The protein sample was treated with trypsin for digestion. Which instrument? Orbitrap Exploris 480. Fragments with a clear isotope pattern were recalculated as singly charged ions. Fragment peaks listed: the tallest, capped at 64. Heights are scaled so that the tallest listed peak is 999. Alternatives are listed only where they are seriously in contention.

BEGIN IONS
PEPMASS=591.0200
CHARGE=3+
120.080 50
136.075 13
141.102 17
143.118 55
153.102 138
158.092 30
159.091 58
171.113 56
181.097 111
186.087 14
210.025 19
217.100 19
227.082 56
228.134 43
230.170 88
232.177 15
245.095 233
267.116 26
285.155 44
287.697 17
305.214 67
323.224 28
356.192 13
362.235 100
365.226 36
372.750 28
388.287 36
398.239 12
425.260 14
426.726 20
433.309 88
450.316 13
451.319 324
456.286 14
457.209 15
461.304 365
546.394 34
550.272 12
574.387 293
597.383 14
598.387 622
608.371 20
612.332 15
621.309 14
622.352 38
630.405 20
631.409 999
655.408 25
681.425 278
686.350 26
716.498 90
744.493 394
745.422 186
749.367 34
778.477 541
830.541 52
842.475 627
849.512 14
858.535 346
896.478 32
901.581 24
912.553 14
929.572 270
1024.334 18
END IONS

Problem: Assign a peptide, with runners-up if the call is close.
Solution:
1. (tmtpro)-GVLGLNAPM(ox)FK(tmtpro) (99%)

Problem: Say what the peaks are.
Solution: 120.080 -> F immonium, 143.118 -> LG-CO internal, 158.092 -> NA-CO internal, 171.113 -> LG internal, 186.087 -> NA internal, 217.100 -> PM(ox)-CO internal, 228.134 -> LN internal, 245.095 -> PM(ox) internal, 285.155 -> GLN internal, 305.214 -> intact tag, 356.192 -> GLNA internal, 362.235 -> b1, 398.239 -> LGLN internal, 433.309 -> a2, 451.319 -> y1, 461.304 -> b2, 546.394 -> a3, 574.387 -> b3, 598.387 -> y2, 631.409 -> b4, 681.425 -> y3-CH4SO, 716.498 -> a5, 744.493 -> b5, 745.422 -> y3, 778.477 -> y4-CH4SO, 830.541 -> a6, 842.475 -> y4, 849.512 -> y5-CH4SO, 858.535 -> b6, 896.478 -> y5-NH3, 901.581 -> a7, 912.553 -> b7-NH3, 929.572 -> b7